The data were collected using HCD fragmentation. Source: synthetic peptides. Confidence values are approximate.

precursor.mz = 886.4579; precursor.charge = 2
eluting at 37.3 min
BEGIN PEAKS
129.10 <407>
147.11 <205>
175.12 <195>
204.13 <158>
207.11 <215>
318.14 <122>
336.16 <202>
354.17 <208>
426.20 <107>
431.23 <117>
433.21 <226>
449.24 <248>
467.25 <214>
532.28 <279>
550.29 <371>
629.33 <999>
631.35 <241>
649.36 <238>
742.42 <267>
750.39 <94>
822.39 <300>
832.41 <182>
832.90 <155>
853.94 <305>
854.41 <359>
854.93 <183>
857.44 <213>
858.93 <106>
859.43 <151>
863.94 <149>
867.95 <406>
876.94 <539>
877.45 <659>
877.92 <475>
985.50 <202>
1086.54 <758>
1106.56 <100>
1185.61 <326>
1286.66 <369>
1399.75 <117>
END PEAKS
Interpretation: DEKLTVTQDLPVNDGK
Posterior probability: 0.99
Formula: C75H126N20O29; Calculated mass: 1770.9000 Da; Order taken from the database: D1-K3, N13-D14
Peak labels:
BEGIN PEAKS
129.10 <407> [y1-H2O]
147.11 <205> [y1]
175.12 <195> [?]
204.13 <158> [y2]
207.11 <215> [?]
318.14 <122> [?]
336.16 <202> [?]
354.17 <208> [?]
426.20 <107> [internal PVND]
431.23 <117> [?]
433.21 <226> [y4]
449.24 <248> [b8-H2O(2+)]
467.25 <214> [?]
532.28 <279> [y5]
550.29 <371> [?]
629.33 <999> [y6]
631.35 <241> [?]
649.36 <238> [?]
742.42 <267> [y7]
750.39 <94> [?]
822.39 <300> [?]
832.41 <182> [?]
832.90 <155> [?]
853.94 <305> [?]
854.41 <359> [?]
854.93 <183> [?]
857.44 <213> [y8]
858.93 <106> [?]
859.43 <151> [?]
863.94 <149> [?]
867.95 <406> [?]
876.94 <539> [?]
877.45 <659> [parent-H2O(2+)]
877.92 <475> [?]
985.50 <202> [y9]
1086.54 <758> [y10]
1106.56 <100> [?]
1185.61 <326> [y11]
1286.66 <369> [y12]
1399.75 <117> [y13]
END PEAKS